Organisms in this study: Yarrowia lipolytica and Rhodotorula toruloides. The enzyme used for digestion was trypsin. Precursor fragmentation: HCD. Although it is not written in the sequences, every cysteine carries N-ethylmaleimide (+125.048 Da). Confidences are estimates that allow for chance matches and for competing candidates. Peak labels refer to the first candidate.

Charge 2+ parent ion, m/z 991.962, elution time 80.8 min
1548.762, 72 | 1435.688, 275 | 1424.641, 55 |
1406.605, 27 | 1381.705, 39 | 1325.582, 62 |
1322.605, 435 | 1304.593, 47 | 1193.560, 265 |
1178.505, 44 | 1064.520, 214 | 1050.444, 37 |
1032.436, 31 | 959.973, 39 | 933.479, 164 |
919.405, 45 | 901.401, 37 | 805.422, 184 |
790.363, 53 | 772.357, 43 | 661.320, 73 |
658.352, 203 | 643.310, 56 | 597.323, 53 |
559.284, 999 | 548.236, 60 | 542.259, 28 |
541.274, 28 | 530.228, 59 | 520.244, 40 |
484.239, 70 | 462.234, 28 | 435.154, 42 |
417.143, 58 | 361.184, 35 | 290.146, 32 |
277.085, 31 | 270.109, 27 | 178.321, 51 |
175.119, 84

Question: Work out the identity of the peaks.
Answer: 175.119: y1, 290.146: y2, 361.184: y3, 462.234: y4, 559.284: y5, 658.352: y6, 805.422: y7, 933.479: y8, 1064.520: y9, 1193.560: y10, 1322.605: y11, 1435.688: y12, 1548.762: y13, 435.154: b4, 548.236: b5, 661.320: b6, 790.363: b7, 919.405: b8, 1050.444: b9, 1178.505: b10, 1325.582: b11, 1424.641: b12, 541.274: y5-H2O, 542.259: y5-NH3, 1304.593: y11-H2O, 270.109: b3-H2O, 417.143: b4-H2O, 484.239: b5-CH4SO, 530.228: b5-H2O, 597.323: b6-CH4SO, 643.310: b6-H2O, 772.357: b7-H2O, 901.401: b8-H2O, 1032.436: b9-H2O, 520.244: a5, 277.085: EM[+15.9949] internal

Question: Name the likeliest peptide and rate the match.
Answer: GTEM[+15.9949]LLEEMQFVPTADR, probability 99%

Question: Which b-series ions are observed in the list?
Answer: b4, b5, b6, b7, b8, b9, b10, b11 and b12.

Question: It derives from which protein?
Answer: RHTO0S01e17216g1_1 (RHTO0S_01e17216g, A0A061AF75, Rhodotorula toruloides), residues 286 to 302; the same sequence is also encoded elsewhere (other genes: 2).

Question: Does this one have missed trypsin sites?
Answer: No, none.